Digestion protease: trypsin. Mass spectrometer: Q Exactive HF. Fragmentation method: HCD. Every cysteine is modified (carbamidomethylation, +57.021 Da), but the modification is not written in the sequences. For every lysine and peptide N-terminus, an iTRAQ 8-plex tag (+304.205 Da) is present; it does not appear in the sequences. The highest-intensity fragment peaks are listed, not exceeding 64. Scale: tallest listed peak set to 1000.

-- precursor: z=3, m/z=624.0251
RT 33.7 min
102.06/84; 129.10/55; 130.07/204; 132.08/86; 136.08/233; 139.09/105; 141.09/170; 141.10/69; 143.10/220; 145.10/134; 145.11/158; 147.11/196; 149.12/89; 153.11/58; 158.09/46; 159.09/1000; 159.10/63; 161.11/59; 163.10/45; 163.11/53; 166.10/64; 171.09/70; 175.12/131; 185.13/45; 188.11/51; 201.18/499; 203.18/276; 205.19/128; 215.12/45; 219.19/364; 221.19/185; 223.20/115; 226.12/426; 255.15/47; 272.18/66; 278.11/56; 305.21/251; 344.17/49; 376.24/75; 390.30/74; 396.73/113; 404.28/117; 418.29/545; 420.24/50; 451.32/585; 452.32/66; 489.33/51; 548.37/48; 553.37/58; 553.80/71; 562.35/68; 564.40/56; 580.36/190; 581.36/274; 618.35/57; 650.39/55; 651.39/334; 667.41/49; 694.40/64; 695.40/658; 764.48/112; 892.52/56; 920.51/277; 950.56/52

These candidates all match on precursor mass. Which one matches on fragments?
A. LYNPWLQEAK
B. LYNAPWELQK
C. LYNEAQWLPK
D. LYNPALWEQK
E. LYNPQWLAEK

The answer is E.

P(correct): 0.99
Assignments: 451.32 (y1) | 580.36 (y2) | 651.39 (y3) | 764.48 (y4) | 950.56 (y5) | 418.29 (b1) | 581.36 (b2) | 695.40 (b3) | 920.51 (b5) | 562.35 (y2-H2O) | 390.30 (a1) | 667.41 (a3) | 892.52 (a5) | 618.35 (precursor-NH3+++) | 226.12 (internal PQ) | 102.06 (imm E) | 136.08 (imm Y) | 159.09 (imm W) | 305.21 (tag ion)